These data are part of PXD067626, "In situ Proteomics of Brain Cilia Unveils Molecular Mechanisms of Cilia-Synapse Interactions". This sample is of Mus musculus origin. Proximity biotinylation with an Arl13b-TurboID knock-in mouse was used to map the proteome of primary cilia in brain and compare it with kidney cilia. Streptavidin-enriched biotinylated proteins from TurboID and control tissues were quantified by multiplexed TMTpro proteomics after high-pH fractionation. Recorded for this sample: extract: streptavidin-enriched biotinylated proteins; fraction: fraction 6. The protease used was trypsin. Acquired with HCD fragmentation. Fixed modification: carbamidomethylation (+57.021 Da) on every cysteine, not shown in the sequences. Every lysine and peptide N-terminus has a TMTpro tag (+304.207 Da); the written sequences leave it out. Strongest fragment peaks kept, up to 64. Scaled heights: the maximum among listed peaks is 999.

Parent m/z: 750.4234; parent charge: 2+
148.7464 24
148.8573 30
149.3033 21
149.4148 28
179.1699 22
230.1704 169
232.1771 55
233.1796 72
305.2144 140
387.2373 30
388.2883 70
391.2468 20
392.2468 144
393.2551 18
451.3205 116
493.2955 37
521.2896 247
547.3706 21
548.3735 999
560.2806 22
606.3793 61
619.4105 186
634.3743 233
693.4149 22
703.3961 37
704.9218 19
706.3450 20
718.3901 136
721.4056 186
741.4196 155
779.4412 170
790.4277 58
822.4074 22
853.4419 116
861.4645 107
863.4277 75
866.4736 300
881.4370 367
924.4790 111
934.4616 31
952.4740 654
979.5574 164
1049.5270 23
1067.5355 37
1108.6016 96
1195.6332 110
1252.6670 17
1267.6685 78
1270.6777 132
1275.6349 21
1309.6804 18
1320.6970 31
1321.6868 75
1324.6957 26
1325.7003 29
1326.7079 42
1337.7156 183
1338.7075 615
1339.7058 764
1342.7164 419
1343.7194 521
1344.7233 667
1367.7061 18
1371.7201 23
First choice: SELSCAPK (almost certain)
Elemental formula: C52[13C]14H112N12[15N]4O20S
Precursor mass error: +0.8 ppm
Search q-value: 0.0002
Protein's organism: Mus musculus
Observed mass: 1498.832 Da
Ion assignments:
305.2144 tag ion
392.2468 b1
451.3205 y1
493.2955 a2
521.2896 b2
548.3735 y2
606.3793 a3
619.4105 y3
634.3743 b3
693.4149 a4
703.3961 b4-H2O
721.4056 b4
741.4196 precursor-H2O^2
779.4412 y4
853.4419 a5
863.4277 b5-H2O
866.4736 y5
881.4370 b5
924.4790 a6
934.4616 b6-H2O
952.4740 b6
979.5574 y6
1049.5270 b7
1108.6016 y7